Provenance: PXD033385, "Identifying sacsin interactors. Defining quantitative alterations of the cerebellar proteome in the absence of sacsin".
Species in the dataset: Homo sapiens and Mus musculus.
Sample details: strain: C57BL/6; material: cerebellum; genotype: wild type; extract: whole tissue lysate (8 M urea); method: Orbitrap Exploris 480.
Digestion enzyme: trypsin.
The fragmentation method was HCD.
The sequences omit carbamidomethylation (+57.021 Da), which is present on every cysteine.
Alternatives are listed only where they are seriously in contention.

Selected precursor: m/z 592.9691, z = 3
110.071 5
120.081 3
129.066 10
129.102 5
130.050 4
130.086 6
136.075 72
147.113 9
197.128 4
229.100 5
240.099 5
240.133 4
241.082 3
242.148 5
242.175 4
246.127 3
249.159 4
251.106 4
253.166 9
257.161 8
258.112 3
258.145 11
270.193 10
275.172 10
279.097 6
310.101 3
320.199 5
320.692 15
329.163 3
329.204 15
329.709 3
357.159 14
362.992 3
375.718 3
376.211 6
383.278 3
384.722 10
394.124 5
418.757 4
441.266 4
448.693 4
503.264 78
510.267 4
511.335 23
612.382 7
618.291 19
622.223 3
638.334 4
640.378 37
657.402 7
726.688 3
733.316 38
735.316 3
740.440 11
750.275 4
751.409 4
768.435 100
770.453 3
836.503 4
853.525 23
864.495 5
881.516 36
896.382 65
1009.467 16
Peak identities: 147.11 (y1 +K), 275.17 (y2 +Q), 503.26 (y4 +PM), 618.29 (y5 +D), 733.32 (y6 +D), 896.38 (y7 +Y), 448.69 (y7++), 1009.47 (y8 +I), 270.19 (b2 +IR), 383.28 (b3 +L), 511.34 (b4 +Q), 640.38 (b5 +E), 320.69 (b5++), 768.44 (b6 +Q), 384.72 (b6++), 881.52 (b7 +I), 441.27 (b7++), 129.10 (y1-H2O), 130.09 (y1-NH3), 257.16 (y2-H2O), 258.15 (y2-NH3), 253.17 (b2-NH3), 751.41 (b6-NH3), 375.72 (b6-H2O++), 376.21 (b6-NH3++), 864.50 (b7-NH3), 612.38 (a5), 740.44 (a6), 853.53 (a7), 229.10 (int PM), 242.15 (int LQ), 279.10 (int YD), 357.16 (int PMQ), 394.12 (int YDD), 136.08 (Y immonium)
Call: IRLQEQIYDDPMQK - almost certain
Monoisotopic mass: 1775.8876 Da | Precursor error: -1.2 ppm | Cleavages seen: 11 of 13 | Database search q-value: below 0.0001 | Protein: Protein piccolo (Pclo, Q9QYX7) | Position in protein: 1928-1941 | Species: Mus musculus | Precursor neutral mass: 1775.885 Da | Order taken from the database: I1-R2, P11-M12